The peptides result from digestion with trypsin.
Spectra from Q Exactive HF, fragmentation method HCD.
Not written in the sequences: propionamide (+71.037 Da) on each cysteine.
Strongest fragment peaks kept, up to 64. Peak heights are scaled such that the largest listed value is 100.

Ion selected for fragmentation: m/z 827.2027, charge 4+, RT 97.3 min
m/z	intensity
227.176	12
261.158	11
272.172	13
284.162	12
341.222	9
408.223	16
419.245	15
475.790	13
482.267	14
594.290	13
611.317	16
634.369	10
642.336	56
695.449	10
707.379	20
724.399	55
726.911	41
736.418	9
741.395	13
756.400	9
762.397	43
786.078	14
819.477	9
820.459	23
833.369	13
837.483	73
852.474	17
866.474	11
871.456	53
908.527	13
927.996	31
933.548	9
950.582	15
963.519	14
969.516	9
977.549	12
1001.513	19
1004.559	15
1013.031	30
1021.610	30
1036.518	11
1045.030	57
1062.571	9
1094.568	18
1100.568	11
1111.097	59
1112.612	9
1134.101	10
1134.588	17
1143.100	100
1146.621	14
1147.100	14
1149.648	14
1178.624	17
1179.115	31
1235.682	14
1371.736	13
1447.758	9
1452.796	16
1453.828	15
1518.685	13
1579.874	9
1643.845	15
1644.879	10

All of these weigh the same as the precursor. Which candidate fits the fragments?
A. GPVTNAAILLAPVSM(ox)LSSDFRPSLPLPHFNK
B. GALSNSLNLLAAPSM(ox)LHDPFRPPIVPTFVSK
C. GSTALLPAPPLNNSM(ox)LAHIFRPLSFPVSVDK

Selected: A, GPVTNAAILLAPVSM(ox)LSSDFRPSLPLPHFNK. Matched b and y ions per candidate: 20 for A, 1 for B and 0 for C.

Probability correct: 99%
Peaks accounted for:
y20^2+: 1143.100
b9: 837.483
y20-64^2+: 1111.097
y18^2+: 1045.030
y5: 642.336
b8: 724.399
y15^2+: 871.456
y20^3+: 762.397
y12^2+: 726.911
y21^2+ M+1: 1179.115
y16^2+: 927.996
b11: 1021.610
y18-64^2+: 1013.031
b9-17: 820.459
b8-17: 707.379
y17^2+: 1001.513
y19^2+: 1094.568
y7: 852.474
y21^2+: 1178.624
y20-17^2+: 1134.588
y3: 408.223
y12: 1452.796
b7: 611.317
y10: 1149.648
y21^3+: 786.078
b7-17: 594.290
internal-IL: 227.176
internal-PVS: 284.162
y18-17^2+: 1036.518
y2: 261.158
y20-18^2+: 1134.101
b10-17: 933.548
y17-64^2+: 969.516
b9-18: 819.477
y19-64^2+: 1062.571